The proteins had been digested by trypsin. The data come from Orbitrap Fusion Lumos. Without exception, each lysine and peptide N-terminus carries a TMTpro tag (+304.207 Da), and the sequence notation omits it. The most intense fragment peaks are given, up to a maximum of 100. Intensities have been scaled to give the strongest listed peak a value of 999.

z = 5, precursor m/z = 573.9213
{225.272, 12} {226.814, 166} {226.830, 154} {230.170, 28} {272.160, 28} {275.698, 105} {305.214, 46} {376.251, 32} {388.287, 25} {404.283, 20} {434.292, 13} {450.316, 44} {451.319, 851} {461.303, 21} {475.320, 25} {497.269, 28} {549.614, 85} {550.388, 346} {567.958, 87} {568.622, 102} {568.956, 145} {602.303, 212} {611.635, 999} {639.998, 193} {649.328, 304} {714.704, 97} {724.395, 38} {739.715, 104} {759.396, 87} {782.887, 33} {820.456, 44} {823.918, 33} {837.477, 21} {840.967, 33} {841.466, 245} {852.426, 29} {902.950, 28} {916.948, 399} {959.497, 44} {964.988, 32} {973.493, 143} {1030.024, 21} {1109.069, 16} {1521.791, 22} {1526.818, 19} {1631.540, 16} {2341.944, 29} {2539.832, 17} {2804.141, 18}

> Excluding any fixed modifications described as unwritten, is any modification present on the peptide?
None.

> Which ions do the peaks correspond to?
272.160 int ITG, 275.698 y2++, 305.214 cleaved tag, 376.251 b1, 434.292 y1-NH3, 451.319 y1, 549.614 b11+++, 550.388 y2, 568.622 b12+++, 568.956 b12+++ M+1, 611.635 b13+++, 649.328 b14+++, 739.715 b17+++, 759.396 b10++, 820.456 b5, 823.918 b11++, 852.426 b12++, 916.948 b13++, 973.493 b14++, 1030.024 b15++, 1109.069 b17++

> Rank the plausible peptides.
AMVVDQFREHEGEIITGVVK
Match confidence: 98%
Runners-up: nothing close